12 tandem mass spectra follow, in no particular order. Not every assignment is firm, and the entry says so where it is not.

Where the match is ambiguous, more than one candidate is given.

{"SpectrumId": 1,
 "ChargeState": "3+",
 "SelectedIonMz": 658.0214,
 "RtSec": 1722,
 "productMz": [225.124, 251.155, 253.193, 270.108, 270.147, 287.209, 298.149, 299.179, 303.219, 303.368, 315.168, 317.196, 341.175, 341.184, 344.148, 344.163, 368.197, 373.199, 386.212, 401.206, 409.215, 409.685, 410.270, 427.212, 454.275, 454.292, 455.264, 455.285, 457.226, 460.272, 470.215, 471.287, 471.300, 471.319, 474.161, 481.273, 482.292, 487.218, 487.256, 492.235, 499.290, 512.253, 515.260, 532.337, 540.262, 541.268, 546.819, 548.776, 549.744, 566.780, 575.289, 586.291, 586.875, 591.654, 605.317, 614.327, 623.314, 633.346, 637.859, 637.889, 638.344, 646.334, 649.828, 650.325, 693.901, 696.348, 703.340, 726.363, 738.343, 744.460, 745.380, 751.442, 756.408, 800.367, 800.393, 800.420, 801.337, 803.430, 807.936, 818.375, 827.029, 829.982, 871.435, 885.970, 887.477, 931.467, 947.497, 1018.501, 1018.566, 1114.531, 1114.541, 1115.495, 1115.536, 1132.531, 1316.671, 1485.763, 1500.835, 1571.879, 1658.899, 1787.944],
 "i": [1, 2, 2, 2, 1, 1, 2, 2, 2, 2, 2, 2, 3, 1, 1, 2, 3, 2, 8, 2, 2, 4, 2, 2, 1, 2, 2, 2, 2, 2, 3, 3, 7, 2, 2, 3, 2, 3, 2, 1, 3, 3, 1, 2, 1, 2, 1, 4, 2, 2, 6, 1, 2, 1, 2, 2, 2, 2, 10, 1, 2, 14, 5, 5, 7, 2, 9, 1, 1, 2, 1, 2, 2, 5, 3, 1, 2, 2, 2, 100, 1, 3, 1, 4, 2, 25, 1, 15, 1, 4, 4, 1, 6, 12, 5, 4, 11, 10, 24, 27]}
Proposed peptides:
1) ALESANLGGDK[Carbamidomethyl]LNTIDKR (speculative, 20%)
2) ALESANLGGD[Carbamidomethyl]KLNTIDKR (speculative, 5%)
3) ALESANLGGDKLNTID[Carbamidomethyl]KR (speculative, 5%)
4) none of these (fair, 70%)
Annotated peaks (first sequence):
m/z 303.219: y2
m/z 401.206: b4
m/z 548.776: b11-NH3^2+
m/z 586.291: b6
m/z 605.317: b12-NH3^2+
m/z 693.901: y12^2+
m/z 756.408: b8
m/z 885.970: y16-NH3^2+
m/z 1500.835: y13
m/z 1571.879: y14
m/z 1658.899: y15
m/z 1787.944: y16

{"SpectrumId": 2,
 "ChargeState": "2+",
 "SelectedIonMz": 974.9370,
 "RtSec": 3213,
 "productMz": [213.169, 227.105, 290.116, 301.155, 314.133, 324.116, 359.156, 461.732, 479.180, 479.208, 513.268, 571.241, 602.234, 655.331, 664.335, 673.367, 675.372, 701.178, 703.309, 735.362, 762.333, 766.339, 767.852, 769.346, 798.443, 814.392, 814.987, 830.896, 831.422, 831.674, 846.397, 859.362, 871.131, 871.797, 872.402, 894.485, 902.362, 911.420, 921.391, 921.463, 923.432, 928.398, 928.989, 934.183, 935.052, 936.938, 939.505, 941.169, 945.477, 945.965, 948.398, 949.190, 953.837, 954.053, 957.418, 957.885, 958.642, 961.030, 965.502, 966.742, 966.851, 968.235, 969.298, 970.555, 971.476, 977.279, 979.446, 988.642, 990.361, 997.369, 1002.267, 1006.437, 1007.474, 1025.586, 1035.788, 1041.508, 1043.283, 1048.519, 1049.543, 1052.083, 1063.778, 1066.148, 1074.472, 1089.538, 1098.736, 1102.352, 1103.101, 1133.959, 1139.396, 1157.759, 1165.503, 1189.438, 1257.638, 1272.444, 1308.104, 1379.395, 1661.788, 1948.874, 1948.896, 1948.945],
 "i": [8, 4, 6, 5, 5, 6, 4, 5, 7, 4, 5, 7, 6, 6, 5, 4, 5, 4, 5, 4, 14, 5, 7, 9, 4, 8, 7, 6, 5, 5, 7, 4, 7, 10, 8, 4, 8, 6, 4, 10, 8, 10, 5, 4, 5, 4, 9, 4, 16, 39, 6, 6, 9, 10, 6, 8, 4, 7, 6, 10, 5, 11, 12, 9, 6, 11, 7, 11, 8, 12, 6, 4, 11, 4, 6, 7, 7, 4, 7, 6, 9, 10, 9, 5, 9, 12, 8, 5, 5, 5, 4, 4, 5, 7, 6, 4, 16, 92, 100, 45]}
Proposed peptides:
1) [Carbamidomethyl]-AC[Carbamidomethyl]PTDVLEMIPWDGC[Carbamidomethyl]K (speculative, 35%)
2) none of these (fair, 65%)
Annotated peaks:
m/z 290.116: y2-NH3
m/z 602.234: b5
m/z 762.333: y6
m/z 814.392: b7
m/z 830.896: y14^2+
m/z 1006.437: y8
m/z 1074.472: b9
m/z 1948.874: precursor

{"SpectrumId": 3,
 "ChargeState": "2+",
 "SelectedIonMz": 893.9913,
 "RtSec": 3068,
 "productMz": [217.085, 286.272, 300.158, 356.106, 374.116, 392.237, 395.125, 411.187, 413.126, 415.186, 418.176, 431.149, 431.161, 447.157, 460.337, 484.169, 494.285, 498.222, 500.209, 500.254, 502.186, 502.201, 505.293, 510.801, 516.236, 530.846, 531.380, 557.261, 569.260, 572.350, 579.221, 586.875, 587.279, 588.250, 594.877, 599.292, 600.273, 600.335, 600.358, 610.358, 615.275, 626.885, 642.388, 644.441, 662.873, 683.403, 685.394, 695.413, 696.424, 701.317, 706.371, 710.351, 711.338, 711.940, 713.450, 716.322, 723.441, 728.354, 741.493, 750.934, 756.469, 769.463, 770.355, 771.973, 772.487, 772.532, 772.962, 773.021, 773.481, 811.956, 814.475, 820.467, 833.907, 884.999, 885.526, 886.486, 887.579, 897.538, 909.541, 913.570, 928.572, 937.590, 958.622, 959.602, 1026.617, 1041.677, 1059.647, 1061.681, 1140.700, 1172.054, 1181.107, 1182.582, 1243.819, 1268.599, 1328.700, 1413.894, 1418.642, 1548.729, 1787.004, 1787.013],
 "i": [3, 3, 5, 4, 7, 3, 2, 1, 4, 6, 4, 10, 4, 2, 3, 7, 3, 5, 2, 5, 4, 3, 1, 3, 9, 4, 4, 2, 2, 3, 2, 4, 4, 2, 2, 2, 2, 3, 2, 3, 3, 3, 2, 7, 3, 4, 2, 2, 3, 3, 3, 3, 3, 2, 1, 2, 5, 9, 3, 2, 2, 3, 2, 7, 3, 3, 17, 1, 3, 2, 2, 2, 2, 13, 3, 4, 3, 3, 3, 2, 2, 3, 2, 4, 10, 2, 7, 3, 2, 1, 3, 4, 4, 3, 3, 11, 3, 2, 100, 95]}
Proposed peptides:
1) EDEGIAITADKIATLVK (tentative, 45%)
2) none of these (tentative, 55%)
Annotated peaks:
m/z 217.085: a2
m/z 356.106: b3-H2O
m/z 374.116: b3
m/z 413.126: b4-H2O
m/z 431.149: b4
m/z 586.875: y11^2+
m/z 615.275: b6
m/z 644.441: y6
m/z 706.371: b14-NH3^2+
m/z 710.351: b7-H2O
m/z 728.354: b7
m/z 771.973: y15^2+
m/z 772.532: y7
m/z 811.956: b16-H2O^2+
m/z 820.467: y16-H2O^2+
m/z 884.999: precursor-H2O^2+
m/z 887.579: y8
m/z 958.622: y9
m/z 1059.647: y10
m/z 1413.894: y14
m/z 1787.004: precursor

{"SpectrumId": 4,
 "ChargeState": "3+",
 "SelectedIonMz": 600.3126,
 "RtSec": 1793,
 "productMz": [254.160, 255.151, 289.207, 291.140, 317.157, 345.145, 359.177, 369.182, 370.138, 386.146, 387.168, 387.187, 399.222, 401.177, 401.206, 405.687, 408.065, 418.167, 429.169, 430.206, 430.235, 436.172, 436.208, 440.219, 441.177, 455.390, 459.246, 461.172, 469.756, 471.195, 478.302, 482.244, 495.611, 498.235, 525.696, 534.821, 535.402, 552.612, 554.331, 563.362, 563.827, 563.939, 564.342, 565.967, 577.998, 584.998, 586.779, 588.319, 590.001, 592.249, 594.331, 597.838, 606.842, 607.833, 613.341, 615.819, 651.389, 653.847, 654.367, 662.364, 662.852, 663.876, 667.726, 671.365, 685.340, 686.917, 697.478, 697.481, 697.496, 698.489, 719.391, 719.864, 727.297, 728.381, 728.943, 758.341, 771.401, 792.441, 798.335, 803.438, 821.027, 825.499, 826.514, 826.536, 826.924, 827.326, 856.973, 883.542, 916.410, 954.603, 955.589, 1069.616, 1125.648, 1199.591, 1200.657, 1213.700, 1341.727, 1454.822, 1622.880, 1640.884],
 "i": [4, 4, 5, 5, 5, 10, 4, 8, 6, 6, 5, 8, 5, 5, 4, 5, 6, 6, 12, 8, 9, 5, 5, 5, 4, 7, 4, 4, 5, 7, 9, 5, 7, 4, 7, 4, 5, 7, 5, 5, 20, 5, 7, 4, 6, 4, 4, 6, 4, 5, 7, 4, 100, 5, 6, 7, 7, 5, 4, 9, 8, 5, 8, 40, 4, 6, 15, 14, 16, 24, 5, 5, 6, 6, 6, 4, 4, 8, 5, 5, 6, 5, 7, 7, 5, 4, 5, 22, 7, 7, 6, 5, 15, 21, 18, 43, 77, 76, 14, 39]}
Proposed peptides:
1) SAGELESGNAGEPAKLIR (firm, 99%)
Annotated peaks:
m/z 345.145: b4
m/z 440.219: b5-H2O
m/z 534.821: y10^2+
m/z 554.331: y11-H2O^2+
m/z 597.838: y12-H2O^2+
m/z 606.842: y12^2+
m/z 662.364: y13-H2O^2+
m/z 662.852: y13-NH3^2+
m/z 671.365: y13^2+
m/z 697.478: y6
m/z 719.391: y14-NH3^2+
m/z 792.441: y15^2+
m/z 826.514: y7
m/z 883.542: y8
m/z 916.410: b10
m/z 1125.648: y11
m/z 1341.727: y13
m/z 1454.822: y14
m/z 1622.880: y16-H2O
m/z 1640.884: y16

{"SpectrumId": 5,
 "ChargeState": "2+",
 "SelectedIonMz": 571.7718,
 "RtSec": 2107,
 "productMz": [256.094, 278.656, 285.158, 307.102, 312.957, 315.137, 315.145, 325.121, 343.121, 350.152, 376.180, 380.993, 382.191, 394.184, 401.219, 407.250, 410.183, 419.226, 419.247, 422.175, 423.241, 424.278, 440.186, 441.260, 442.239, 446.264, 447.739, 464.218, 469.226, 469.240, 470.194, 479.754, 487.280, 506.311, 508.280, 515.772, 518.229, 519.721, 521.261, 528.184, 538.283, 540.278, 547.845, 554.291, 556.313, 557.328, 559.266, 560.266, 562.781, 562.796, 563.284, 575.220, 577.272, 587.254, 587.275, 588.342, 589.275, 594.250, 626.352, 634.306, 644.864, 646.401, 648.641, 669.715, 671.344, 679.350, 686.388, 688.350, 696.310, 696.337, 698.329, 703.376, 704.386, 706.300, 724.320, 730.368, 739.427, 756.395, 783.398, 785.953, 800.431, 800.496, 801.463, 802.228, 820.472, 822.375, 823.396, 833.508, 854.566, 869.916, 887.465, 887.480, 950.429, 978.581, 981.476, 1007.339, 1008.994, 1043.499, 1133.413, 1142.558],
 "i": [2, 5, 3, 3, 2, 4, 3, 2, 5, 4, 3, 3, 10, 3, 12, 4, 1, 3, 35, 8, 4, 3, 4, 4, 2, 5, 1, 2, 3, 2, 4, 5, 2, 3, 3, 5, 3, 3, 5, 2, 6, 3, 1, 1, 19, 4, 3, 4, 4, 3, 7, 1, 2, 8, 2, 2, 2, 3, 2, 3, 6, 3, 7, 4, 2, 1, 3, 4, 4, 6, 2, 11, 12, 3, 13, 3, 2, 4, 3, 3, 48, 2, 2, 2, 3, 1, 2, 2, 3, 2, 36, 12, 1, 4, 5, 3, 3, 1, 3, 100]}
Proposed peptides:
1) SN[Ammonia-loss]ASPFHPFR (fair, 75%)
2) none of these (speculative, 25%)
Annotated peaks:
m/z 256.094: b3
m/z 325.121: b4-H2O
m/z 382.191: int PFH
m/z 419.247: y3
m/z 422.175: b5-H2O
m/z 440.186: b5
m/z 469.226: int SPFH
m/z 479.754: y8^2+
m/z 556.313: y4
m/z 562.781: precursor-H2O^2+
m/z 587.254: b6
m/z 703.376: y5
m/z 706.300: b7-H2O
m/z 724.320: b7
m/z 783.398: y6-NH3
m/z 800.431: y6
m/z 887.465: y7
m/z 950.429: b9-H2O
m/z 1142.558: precursor

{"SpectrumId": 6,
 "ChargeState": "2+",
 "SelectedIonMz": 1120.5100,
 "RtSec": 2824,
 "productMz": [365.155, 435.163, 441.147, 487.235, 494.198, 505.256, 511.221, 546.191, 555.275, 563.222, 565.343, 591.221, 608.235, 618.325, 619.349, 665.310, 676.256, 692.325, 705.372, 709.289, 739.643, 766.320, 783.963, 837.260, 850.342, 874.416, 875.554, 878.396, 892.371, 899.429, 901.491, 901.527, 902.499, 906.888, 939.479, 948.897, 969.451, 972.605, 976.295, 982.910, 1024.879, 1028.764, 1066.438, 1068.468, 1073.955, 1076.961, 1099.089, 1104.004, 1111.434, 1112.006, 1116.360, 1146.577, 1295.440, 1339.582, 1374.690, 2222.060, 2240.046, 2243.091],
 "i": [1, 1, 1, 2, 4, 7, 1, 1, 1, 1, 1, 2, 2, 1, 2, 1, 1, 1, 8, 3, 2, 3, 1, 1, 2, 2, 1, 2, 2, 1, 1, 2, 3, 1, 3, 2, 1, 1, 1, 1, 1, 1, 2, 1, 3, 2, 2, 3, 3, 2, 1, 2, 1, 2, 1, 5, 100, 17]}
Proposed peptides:
1) SGGYENTGTLDEDPVSIGSWR (good, 90%)
Annotated peaks:
m/z 365.155: b4
m/z 487.235: y4-H2O
m/z 494.198: b5
m/z 505.256: y4
m/z 608.235: b6
m/z 618.325: y5
m/z 705.372: y6
m/z 709.289: b7
m/z 850.342: b9-NH3
m/z 901.491: y8
m/z 1068.468: y20-NH3^2+
m/z 1112.006: precursor-NH3^2+

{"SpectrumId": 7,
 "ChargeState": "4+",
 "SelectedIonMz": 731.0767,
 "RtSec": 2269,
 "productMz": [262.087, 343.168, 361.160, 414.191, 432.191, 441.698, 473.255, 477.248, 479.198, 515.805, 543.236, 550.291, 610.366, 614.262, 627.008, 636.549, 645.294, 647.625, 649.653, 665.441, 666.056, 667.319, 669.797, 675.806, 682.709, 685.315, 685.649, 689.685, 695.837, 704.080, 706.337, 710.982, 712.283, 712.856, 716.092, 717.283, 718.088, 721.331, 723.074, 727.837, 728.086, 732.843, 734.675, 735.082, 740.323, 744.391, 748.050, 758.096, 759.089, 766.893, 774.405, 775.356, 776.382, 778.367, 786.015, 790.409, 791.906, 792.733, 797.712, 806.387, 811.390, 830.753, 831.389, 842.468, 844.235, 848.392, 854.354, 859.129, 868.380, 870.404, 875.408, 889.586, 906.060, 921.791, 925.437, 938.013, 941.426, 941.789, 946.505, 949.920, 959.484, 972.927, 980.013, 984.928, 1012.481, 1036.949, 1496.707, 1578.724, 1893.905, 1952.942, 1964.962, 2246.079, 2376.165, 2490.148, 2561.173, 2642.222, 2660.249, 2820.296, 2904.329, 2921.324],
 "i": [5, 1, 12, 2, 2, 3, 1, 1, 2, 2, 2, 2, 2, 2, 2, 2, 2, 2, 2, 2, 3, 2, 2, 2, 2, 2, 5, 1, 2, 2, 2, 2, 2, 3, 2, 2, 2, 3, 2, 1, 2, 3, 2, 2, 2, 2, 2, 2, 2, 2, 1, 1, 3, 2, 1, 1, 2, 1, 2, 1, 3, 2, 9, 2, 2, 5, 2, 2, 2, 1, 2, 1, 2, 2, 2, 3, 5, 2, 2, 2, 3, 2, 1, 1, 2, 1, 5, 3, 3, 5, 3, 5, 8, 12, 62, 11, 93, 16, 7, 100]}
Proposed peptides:
1) TC[Carbamidomethyl]VADESH[Carbamidomethyl]AGC[Carbamidomethyl]EKSLHTLFGDELC[Carbamidomethyl]K (speculative, 25%)
2) TC[Carbamidomethyl]VADE[Carbamidomethyl]SHAGC[Carbamidomethyl]EKSLHTLFGDELC[Carbamidomethyl]K (speculative, 5%)
3) TC[Carbamidomethyl]VAD[Carbamidomethyl]ESHAGC[Carbamidomethyl]EKSLHTLFGDELC[Carbamidomethyl]K (speculative, 5%)
4) none of these (fair, 65%)
Annotated peaks (first sequence):
m/z 262.087: b2
m/z 361.160: b3
m/z 414.191: b4-H2O
m/z 432.191: b4
m/z 479.198: b8^2+
m/z 543.236: b10^2+
m/z 647.625: b17^3+
m/z 685.315: b18^3+
m/z 721.331: y6
m/z 774.405: y13^2+
m/z 868.380: y7
m/z 1893.905: y16
m/z 1964.962: y17
m/z 2246.079: y19
m/z 2490.148: y21
m/z 2561.173: y22
m/z 2642.222: y23-H2O
m/z 2660.249: y23
m/z 2820.296: y24
m/z 2921.324: precursor

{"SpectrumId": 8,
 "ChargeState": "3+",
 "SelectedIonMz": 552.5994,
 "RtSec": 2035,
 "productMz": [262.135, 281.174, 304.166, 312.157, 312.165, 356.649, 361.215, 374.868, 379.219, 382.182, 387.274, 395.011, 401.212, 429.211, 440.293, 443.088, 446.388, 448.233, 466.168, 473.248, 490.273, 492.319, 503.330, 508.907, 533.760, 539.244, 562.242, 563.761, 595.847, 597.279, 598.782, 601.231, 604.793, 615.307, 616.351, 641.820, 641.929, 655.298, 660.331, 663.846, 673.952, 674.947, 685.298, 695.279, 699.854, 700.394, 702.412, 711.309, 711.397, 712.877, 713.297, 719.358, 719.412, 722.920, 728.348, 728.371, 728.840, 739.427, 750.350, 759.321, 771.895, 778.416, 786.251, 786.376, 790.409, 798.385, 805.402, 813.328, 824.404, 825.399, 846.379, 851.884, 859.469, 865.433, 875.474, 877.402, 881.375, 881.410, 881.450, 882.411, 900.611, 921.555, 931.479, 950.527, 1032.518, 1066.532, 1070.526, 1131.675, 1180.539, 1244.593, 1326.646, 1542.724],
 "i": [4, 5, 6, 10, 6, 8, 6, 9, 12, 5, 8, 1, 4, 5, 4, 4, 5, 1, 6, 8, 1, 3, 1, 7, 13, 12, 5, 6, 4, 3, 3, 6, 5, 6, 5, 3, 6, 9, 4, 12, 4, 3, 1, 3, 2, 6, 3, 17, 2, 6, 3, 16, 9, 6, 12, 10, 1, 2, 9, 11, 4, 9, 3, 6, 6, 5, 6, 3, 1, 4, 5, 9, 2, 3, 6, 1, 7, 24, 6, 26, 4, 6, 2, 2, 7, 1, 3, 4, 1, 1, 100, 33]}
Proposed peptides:
1) LSEPYK[Carbamidomethyl]GIGDC[Carbamidomethyl]FGR (fair, 70%)
2) none of these (speculative, 30%)
Annotated peaks:
m/z 312.157: b3-H2O
m/z 379.219: y3
m/z 533.760: y9^2+
m/z 539.244: y4
m/z 615.307: y10^2+
m/z 616.351: int PYK[Carbamidomethyl]GI
m/z 655.298: y11-NH3^2+
m/z 711.309: y6
m/z 728.348: y12^2+
m/z 881.410: y8
m/z 882.411: y8 isotope
m/z 1066.532: y9
m/z 1326.646: y11
m/z 1542.724: y13

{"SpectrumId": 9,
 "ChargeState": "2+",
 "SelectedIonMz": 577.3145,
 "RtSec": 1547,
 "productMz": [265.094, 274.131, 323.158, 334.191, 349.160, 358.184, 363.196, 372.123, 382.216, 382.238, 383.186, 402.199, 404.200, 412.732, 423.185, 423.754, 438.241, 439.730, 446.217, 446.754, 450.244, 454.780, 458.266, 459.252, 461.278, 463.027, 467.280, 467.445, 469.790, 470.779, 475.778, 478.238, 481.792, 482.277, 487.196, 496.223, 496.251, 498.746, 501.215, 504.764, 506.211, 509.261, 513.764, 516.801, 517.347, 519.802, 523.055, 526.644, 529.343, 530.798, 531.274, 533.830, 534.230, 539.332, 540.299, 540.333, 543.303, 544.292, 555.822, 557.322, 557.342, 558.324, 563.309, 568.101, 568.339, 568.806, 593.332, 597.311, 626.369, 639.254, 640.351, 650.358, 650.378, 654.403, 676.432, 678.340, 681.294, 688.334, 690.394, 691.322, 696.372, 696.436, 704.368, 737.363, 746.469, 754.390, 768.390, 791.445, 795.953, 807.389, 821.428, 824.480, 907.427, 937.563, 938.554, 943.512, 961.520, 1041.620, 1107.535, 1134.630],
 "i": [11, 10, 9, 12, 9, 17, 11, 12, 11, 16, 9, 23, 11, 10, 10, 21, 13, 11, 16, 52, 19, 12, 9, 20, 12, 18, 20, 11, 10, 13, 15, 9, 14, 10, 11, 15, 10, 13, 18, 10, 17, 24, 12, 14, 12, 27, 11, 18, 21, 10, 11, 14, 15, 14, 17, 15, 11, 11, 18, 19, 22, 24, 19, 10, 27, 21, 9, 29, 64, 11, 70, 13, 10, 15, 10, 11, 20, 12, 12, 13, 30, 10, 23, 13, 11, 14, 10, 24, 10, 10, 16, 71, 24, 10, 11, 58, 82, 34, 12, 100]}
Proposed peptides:
1) DTLKVPHTSVG (firm, 99%)
Annotated peaks:
m/z 363.196: y4
m/z 412.732: y8^2+
m/z 438.241: b8-NH3^2+
m/z 446.754: b8^2+
m/z 458.266: b4
m/z 519.802: y10^2+
m/z 530.798: b10-H2O^2+
m/z 539.332: b5-H2O
m/z 540.299: b5-NH3
m/z 557.322: b5
m/z 568.806: precursor-NH3^2+
m/z 597.311: y6
m/z 696.372: y7
m/z 791.445: b7
m/z 824.480: y8
m/z 937.563: y9
m/z 961.520: b9-H2O

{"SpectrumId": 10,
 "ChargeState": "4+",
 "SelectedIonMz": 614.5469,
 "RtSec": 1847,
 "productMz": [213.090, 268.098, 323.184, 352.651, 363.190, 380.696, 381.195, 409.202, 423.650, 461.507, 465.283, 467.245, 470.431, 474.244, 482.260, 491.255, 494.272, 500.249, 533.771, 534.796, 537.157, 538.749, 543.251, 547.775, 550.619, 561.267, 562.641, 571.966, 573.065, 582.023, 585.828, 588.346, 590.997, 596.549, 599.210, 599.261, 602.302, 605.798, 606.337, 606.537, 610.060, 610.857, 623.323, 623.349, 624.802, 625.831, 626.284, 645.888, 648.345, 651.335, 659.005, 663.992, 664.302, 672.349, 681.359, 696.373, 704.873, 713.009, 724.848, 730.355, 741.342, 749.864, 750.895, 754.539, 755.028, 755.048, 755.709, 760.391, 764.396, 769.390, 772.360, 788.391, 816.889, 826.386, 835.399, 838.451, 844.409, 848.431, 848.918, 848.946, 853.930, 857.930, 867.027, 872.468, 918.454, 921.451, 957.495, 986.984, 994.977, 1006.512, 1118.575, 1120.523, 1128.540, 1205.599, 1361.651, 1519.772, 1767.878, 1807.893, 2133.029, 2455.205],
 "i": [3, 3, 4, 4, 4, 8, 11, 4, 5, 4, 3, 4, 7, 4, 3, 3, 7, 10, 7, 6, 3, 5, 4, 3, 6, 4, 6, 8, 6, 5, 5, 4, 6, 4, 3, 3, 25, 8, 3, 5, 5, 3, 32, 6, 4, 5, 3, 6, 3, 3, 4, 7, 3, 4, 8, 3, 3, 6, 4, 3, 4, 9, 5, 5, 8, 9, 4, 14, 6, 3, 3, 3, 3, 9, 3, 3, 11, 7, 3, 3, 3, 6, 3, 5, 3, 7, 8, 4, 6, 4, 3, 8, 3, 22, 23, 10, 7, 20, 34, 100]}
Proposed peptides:
1) HK[Carbamidomethyl]GSFETIHIQDSTGHEFATR (speculative, 25%)
2) H[Carbamidomethyl]KGSFETIHIQDSTGHEFATR (speculative, 25%)
3) [Carbamidomethyl]-HKGSFETIHIQDSTGHEFATR (speculative, 20%)
4) none of these (speculative, 30%)
Annotated peaks (first sequence):
m/z 323.184: b2
m/z 380.696: y6^2+
m/z 409.202: y7^2+
m/z 467.245: b4
m/z 491.255: int FETI
m/z 494.272: y4
m/z 500.249: y13^3+
m/z 547.775: b9^2+
m/z 610.060: precursor-H2O^4+
m/z 623.323: y5
m/z 624.802: y11^2+
m/z 741.342: y13-NH3^2+
m/z 749.864: y13^2+
m/z 760.391: y6
m/z 769.390: b13^2+
m/z 826.386: b7-H2O
m/z 844.409: b7
m/z 848.431: b15^2+
m/z 918.454: y8
m/z 921.451: y16^2+
m/z 957.495: b8
m/z 994.977: y17^2+
m/z 1120.523: y10
m/z 1361.651: y12
m/z 1519.772: b13-H2O
m/z 2133.029: y19
m/z 2455.205: precursor

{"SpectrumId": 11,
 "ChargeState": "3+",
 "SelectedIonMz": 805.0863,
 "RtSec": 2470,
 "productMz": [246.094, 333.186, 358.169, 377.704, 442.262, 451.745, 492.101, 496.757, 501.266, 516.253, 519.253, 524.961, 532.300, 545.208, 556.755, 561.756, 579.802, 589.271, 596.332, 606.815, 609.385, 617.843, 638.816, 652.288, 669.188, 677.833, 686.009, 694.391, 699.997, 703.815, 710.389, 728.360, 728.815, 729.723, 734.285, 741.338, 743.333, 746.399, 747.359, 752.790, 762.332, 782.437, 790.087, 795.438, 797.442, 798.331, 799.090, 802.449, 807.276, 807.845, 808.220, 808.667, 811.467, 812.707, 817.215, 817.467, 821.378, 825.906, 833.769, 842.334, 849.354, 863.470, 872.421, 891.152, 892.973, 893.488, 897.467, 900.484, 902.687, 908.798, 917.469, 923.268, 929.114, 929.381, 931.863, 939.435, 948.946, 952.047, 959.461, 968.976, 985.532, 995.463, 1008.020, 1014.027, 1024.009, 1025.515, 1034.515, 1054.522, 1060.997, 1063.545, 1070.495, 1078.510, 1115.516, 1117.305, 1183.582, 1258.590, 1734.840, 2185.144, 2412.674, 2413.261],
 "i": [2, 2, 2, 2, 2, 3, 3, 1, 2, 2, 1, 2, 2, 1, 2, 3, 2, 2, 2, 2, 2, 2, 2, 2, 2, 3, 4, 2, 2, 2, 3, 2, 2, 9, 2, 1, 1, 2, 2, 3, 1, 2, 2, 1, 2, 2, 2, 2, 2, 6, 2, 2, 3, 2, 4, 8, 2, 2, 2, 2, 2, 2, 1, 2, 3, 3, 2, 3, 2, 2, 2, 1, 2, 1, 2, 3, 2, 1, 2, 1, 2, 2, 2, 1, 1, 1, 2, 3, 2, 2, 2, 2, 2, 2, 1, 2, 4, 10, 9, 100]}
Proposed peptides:
1) LDSQK[Carbamidomethyl]HIDFALTSPFGGGRPGR (speculative, 35%)
2) none of these (fair, 65%)
Annotated peaks:
m/z 606.815: b10^2+
m/z 710.389: y14^2+
m/z 799.090: precursor-H2O^3+
m/z 892.973: y17^2+
m/z 900.484: y9
m/z 985.532: y18^2+
m/z 1034.515: b19-NH3^2+
m/z 2185.144: y20
m/z 2413.261: precursor

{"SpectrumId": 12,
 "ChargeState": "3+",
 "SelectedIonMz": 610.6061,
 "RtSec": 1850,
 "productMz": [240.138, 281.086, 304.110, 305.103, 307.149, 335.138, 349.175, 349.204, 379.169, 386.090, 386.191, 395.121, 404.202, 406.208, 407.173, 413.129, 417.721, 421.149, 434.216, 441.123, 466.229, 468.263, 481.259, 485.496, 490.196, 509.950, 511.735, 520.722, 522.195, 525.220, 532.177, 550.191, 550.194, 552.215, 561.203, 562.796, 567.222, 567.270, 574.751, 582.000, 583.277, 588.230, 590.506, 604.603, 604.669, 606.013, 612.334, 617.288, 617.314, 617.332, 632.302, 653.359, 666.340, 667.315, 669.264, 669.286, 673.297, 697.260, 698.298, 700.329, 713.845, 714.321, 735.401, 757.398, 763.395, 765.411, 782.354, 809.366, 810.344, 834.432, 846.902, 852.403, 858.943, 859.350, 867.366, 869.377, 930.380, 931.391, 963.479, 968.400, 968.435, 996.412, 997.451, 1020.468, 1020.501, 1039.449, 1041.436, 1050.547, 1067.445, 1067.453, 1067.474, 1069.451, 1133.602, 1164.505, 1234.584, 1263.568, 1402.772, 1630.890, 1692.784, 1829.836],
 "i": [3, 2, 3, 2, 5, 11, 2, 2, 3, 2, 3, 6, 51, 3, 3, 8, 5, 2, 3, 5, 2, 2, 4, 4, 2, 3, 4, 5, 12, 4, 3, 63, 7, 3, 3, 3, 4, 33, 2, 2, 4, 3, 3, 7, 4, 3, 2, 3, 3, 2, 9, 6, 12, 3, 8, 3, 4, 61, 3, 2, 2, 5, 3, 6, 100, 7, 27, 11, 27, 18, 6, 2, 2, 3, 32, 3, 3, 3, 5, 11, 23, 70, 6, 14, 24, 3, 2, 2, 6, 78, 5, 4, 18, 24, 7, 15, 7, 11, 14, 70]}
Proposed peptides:
1) HC[Carbamidomethyl]DHFLGEAPVYPC[Carbamidomethyl]K (firm, 99%)
Annotated peaks:
m/z 307.149: y2
m/z 386.191: y3-H2O
m/z 395.121: b3-H2O
m/z 404.202: y3
m/z 413.129: b3
m/z 417.721: y7^2+
m/z 522.195: a4
m/z 525.220: b9-H2O^2+
m/z 532.177: b4-H2O
m/z 550.191: b4
m/z 567.270: y4
m/z 604.603: precursor-H2O^3+
m/z 617.288: int PVYPC[Carbamidomethyl]
m/z 632.302: y11-NH3^2+
m/z 666.340: y5
m/z 669.264: a5
m/z 697.260: b5
m/z 763.395: y6
m/z 782.354: a6
m/z 810.344: b6
m/z 834.432: y7
m/z 846.902: y14^2+
m/z 867.366: b7
m/z 963.479: y8
m/z 996.412: b8
m/z 1020.501: y9
m/z 1067.445: b9
m/z 1133.602: y10
m/z 1164.505: b10
m/z 1263.568: b11
m/z 1692.784: y14
m/z 1829.836: precursor

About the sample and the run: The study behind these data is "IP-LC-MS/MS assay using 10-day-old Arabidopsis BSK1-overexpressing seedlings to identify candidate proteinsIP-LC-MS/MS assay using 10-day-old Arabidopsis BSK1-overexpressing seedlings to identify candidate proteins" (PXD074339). The biological material was derived from Arabidopsis thaliana. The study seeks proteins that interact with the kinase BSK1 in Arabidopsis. Seedling proteins extracted in sucrose/Tris buffer, anti-GFP magnetic bead immunoprecipitation, DTT reduction, iodoacetamide alkylation, trypsin digestion; Easy-nLC 1200 coupled to timsTOF Pro LC-MS/MS. Experimental condition: material: seedlings; time: 10 days; extract: anti-GFP immunoprecipitation. Digested with trypsin. Measured on timsTOF Pro (CID).